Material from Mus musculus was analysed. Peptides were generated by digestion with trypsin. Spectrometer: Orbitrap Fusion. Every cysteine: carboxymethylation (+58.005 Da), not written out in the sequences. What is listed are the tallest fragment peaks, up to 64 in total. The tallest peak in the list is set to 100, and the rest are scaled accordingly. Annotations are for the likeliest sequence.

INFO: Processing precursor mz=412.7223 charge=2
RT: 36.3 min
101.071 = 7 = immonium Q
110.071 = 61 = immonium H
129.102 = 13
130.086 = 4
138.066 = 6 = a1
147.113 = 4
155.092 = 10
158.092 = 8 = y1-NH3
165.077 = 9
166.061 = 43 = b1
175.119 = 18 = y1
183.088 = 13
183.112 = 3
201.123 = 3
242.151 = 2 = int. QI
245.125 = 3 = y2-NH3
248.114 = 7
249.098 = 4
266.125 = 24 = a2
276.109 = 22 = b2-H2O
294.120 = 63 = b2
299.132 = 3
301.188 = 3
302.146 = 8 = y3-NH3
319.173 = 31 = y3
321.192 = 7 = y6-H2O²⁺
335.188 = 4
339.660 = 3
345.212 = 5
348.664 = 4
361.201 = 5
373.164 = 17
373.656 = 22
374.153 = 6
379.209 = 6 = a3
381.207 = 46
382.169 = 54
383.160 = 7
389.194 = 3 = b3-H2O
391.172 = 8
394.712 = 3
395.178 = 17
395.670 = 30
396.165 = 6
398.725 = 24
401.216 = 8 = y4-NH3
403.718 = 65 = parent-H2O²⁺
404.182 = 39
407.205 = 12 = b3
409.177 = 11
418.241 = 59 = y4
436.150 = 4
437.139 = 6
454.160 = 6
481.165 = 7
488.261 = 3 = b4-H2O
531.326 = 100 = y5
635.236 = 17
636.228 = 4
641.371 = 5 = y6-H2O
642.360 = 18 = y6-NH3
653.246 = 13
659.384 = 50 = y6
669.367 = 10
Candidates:
  [+27.9949]-HQIVGSR: very likely, 90%
Matched intensity: 58%
Bond coverage: 5 of 6
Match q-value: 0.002
Source protein: Basement membrane-specific heparan sulfate proteoglycan core protein (Hspg2, E9PZ16)
Protein positions: 2576-2582
Neutral mass: 823.430 Da
Order not fixed by the main ion series: G5-S6